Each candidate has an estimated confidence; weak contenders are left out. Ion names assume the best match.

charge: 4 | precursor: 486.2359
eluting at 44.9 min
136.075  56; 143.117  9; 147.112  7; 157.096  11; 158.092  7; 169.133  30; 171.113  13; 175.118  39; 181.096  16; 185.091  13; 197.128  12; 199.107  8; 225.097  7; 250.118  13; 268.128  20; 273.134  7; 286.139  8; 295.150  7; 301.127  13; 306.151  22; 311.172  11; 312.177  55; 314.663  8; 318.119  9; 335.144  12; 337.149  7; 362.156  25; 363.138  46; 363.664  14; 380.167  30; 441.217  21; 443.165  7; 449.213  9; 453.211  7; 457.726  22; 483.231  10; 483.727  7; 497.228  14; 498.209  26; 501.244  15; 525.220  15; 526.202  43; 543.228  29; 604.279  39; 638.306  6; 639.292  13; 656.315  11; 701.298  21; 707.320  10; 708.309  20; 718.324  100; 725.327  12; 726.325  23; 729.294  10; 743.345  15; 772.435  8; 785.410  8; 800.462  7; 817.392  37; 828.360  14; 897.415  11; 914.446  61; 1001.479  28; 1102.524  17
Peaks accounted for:
| m/z | ion |
|---|---|
| 175.118 | y1+ |
| 312.177 | y2+ |
| 441.217 | y3+ |
| 604.279 | y4+ |
| 718.324 | y5+ |
| 817.392 | y6+ |
| 273.134 | y6+++ |
| 914.446 | y7+ |
| 457.726 | y7++ |
| 1001.479 | y8+ |
| 501.244 | y8++ |
| 1102.524 | y9+ |
| 380.167 | b3+ |
| 543.228 | b4+ |
| 656.315 | b5+ |
| 743.345 | b6+ |
| 158.092 | y1-NH3+ |
| 295.150 | y2-NH3+ |
| 701.298 | y5-NH3+ |
| 897.415 | y7-NH3+ |
| 449.213 | y7-NH3++ |
| 225.097 | b2-H2O+ |
| 362.156 | b3-H2O+ |
| 363.138 | b3-NH3+ |
| 525.220 | b4-H2O+ |
| 526.202 | b4-NH3+ |
| 638.306 | b5-H2O+ |
| 639.292 | b5-NH3+ |
| 725.327 | b6-H2O+ |
| 726.325 | b6-NH3+ |
| 363.664 | b6-NH3++ |
| 157.096 | int. SP-CO |
| 169.133 | int. PV-CO |
| 171.113 | int. PT-CO |
| 181.096 | int. PT-H2O |
| 185.091 | int. SP |
| 197.128 | int. PV |
| 199.107 | int. PT |
| 268.128 | int. SPT-H2O |
| 286.139 | int. SPT |
| 301.127 | int. HY |
| 311.172 | int. PVN |
| 136.075 | imm. Y |
Candidate sequences: {"QNHYISPTSPVNYEHR": 0.99}
Mods: none | Molecular formula: C85H124N26O27 | Error: +0.8 ppm | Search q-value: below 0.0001 | Protein match: Uncharacterized protein (MEDL_47423, A0A8S3TU63) | Order not fixed by the main ion series: Q1-H3

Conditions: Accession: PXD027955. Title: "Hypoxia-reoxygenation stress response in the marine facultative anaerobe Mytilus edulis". Sample species: Mytilus edulis. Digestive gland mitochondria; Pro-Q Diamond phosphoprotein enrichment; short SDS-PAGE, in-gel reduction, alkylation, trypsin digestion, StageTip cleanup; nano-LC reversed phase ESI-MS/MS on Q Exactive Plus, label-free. Recorded for this sample: material: digestive gland mitochondria; extract: phosphoprotein enrichment; treatment: hypoxia-reoxygenation (10 min anoxia, 15 min reoxygenation). For digestion, trypsin was used.